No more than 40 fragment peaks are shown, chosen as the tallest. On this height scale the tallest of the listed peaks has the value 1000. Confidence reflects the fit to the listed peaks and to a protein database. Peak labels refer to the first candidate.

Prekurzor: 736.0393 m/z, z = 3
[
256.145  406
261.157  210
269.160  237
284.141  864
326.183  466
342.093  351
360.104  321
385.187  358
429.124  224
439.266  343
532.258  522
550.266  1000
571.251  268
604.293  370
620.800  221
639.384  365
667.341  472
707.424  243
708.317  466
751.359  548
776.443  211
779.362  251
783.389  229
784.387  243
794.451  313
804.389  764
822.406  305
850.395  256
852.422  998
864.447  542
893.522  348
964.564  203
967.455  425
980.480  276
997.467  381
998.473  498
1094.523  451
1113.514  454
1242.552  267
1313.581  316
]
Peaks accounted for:
- 998.473: y9
- 326.183: y3
- 1113.514: y10
- 639.384: y6
- 342.093: int(EDD-H2O)
- 893.522: b8
- 439.266: y4
- 360.104: int(EDD)
- 1313.581: y12
- 794.451: b7
- 980.480: y9-H2O
- 1242.552: y11
- 707.424: b6
- 269.160: y2
- 776.443: b7-H2O
- 964.564: b9
Likeliest peptide: KHISQISVAEDDDESLLGHL
Confidence: 99%
Precursor error: +2.1 ppm
Cleavages seen: 10 of 19
Protein: Adenosine 5'-monophosphoramidase HINT1 (HINT1, P49773)
Position in protein: 58-77

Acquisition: The sample was sourced from Homo sapiens. Sample details: material: peripheral blood mononuclear cell nuclear extract; treatment: none (nuclear proteome); extract: nuclear extract, FASP digest; method: label-free, SAX fractionation; fraction: SAX pH 3. Peptides were fragmented with HCD.